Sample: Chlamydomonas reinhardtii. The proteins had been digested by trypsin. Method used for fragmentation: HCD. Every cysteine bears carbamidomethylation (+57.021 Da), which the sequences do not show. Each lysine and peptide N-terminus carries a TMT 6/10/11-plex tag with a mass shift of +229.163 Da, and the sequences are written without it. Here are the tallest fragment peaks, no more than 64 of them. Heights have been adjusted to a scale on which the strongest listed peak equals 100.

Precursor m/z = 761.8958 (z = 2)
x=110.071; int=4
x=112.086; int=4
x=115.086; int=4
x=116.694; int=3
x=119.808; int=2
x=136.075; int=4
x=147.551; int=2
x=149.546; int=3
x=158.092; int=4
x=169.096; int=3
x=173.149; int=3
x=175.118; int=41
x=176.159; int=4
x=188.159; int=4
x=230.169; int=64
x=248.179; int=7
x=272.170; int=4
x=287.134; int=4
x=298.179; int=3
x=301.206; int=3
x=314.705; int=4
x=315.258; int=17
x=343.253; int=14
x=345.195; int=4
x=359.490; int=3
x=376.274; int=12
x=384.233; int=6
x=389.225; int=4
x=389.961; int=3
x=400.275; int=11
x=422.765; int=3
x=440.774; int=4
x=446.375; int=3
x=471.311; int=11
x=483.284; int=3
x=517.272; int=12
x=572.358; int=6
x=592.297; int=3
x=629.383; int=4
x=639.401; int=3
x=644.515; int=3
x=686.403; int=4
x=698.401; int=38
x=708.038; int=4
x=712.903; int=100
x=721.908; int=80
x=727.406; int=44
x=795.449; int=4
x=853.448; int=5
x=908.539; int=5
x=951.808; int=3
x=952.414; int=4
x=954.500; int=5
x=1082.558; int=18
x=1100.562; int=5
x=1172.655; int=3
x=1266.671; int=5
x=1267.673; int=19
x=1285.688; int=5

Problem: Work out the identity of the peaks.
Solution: 175.118 y_1 | 517.272 y_5 | 727.406 y_7 | 343.253 b_1 | 400.275 b_2 | 471.311 b_3 | 572.358 b_4 | 629.383 b_5 | 158.092 y_1-NH3 | 287.134 y_2-NH3 | 853.448 y_9-H3PO4 | 954.500 y_10-H3PO4 | 1082.558 y_12-H3PO4 | 698.401 b_6-H3PO4 | 795.449 b_7-H3PO4 | 908.539 b_8-H3PO4 | 315.258 a_1 | 712.903 precursor-H3PO4++ | 112.086 immonium R-NH3 | 230.169 whole tag

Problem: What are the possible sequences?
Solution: LGATGS(ph)PLGGVER
Chance of being right: 99%

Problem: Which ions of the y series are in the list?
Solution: y1, y5 and y7.

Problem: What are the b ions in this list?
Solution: b1, b2, b3, b4 and b5.

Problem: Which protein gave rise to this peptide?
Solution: Cyclic nucleotide-binding domain-containing protein (CHLRE_08g367950v5, A0A2K3DH11), residues 805 to 817.